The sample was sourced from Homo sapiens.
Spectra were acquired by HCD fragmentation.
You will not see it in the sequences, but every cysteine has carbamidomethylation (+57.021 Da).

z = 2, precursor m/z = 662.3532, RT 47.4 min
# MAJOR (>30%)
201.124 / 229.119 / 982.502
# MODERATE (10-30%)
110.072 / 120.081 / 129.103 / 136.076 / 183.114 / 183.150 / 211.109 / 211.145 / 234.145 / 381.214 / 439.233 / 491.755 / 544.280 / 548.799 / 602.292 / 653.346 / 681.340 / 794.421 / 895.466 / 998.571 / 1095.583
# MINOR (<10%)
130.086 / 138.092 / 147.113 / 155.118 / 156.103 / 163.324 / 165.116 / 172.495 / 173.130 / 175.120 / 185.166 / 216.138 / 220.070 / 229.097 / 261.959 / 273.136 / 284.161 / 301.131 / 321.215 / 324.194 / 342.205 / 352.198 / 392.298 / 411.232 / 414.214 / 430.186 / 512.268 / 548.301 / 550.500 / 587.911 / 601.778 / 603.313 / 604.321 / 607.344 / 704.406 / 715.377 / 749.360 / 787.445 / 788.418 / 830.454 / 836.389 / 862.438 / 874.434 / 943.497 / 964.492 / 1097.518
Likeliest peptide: EVISTLHYFSK
Chance of being right: 0.99
Modified residues: none
Chemical formula: C62H94N14O18
Theoretical neutral mass: 1322.6871 Da
Backbone bonds with an ion: 9 of 10
Protein: DCC-interacting protein 13-beta (APPL2, Q8NEU8)
Taxon: Homo sapiens
Ion assignments: {"a2": 201.124, "y8": 982.502, "b2": 229.119, "y9": 1095.583, "y5": 681.340, "y4": 544.280, "y6": 794.421, "y7": 895.466, "y2": 234.145, "y8++": 491.755, "y1-H2O": 129.103, "y3": 381.214, "imm Y": 136.076, "p-H2O++": 653.346, "b2-H2O": 211.109, "y7-H2O++": 439.233, "imm F": 120.081, "imm H": 110.072, "y9++ isotope": 548.799, "y1": 147.113, "y9++": 548.301, "HY internal": 301.131, "LHY internal": 414.214, "b8": 943.497, "y1-NH3": 130.086, "b3": 342.205, "b3-H2O": 324.194, "y8-H2O": 964.492, "TLH internal": 352.198, "b5-H2O": 512.268, "y2-H2O": 216.138, "HY-CO internal": 273.136}